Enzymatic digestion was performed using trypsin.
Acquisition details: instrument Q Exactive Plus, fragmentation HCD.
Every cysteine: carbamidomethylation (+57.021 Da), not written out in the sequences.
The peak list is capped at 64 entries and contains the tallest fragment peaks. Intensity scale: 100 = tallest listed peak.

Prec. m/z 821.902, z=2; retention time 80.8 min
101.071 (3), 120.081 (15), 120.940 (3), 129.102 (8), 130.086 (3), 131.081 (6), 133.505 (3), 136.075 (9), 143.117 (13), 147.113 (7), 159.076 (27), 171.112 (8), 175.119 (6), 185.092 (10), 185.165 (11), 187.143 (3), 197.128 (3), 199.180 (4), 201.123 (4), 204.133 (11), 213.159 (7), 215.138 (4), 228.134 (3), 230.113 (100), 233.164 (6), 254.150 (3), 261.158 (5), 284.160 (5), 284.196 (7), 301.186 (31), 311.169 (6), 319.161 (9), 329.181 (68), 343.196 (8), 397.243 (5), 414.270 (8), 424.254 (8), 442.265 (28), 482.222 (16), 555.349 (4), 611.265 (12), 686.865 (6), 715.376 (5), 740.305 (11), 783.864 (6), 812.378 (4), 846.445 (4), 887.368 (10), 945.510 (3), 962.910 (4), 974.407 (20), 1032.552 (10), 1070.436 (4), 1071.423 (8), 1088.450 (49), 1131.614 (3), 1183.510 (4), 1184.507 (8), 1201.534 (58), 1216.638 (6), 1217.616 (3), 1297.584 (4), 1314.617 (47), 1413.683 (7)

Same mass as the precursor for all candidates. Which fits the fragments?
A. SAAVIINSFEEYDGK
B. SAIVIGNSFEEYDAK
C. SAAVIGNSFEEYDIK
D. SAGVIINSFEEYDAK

Option: A; peptide: SAAVIINSFEEYDGK. Number of matched b and y ions: 17 for A, 2 for B, 8 for C and 2 for D.

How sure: very high
Annotation: imm. F = 120.081, y1-H2O = 129.102, y1-NH3 = 130.086, a2 = 131.081, imm. Y = 136.075, int(AV-CO) = 143.117, y1 = 147.113, b2 = 159.076, int(AV) = 171.112, int(VI-CO) = 185.165, y2 = 204.133, int(VI) = 213.159, int(IN) = 228.134, b3 = 230.113, int(AVI) = 284.196, a4 = 301.186, b4-H2O = 311.169, y3 = 319.161, b4 = 329.181, a5 = 414.270, b5-H2O = 424.254, b5 = 442.265, y4 = 482.222, b6 = 555.349, y5 = 611.265, y6 = 740.305, y7 = 887.368, y8 = 974.407, y9-H2O = 1070.436, y9-NH3 = 1071.423, y9 = 1088.450, y10-NH3 = 1184.507, y10 = 1201.534, y11-NH3 = 1297.584, y11 = 1314.617, y12 = 1413.683